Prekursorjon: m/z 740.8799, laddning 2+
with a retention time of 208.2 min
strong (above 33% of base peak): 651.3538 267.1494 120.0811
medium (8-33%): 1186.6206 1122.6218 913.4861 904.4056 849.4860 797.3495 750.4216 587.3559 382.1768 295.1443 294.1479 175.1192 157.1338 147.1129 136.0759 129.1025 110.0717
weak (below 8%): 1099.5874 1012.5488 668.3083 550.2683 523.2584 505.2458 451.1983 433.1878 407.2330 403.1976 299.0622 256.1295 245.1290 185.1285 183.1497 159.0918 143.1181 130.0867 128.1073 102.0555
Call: FFSSVYVPFLM(+15.99)K
Posterior probability: 99%
Elemental formula: C74H105N13O17S; Theoretical neutral mass: 1479.7472 Da; Explained intensity: 81%; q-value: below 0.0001; Protein match: NPC1 protein (Npc1a, Q9U5W1); Taxon: Drosophila melanogaster; Residues whose order the peaks leave open: P8-F9
Identified fragments: 120.0811: imm F, 651.3538: y5, 267.1494: a2, 295.1443: b2, 913.4861: y7, 136.0759: imm Y, 587.3559: y5-CH4SO, 129.1025: y1-H2O, 1186.6206: y10, 849.4860: y7-CH4SO, 750.4216: y6, 1122.6218: y10-CH4SO, 294.1479: y2, 147.1129: y1, 382.1768: b3, 1099.5874: y9, 451.1983: b4-H2O, 130.0867: y1-NH3, 505.2458: internal PFLM(+15.99), 1012.5488: y8, 245.1290: internal PF, 407.2330: y3, 550.2683: b5-H2O

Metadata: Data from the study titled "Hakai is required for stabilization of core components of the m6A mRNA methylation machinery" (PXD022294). The sample was obtained from Drosophila melanogaster. Sample details: strain: S2R+; material: cells; genotype: control knockdown (lacZ dsRNA). Proteolysis was carried out with trypsin. For these measurements the instrument was Q Exactive Plus and fragmentation was done by HCD.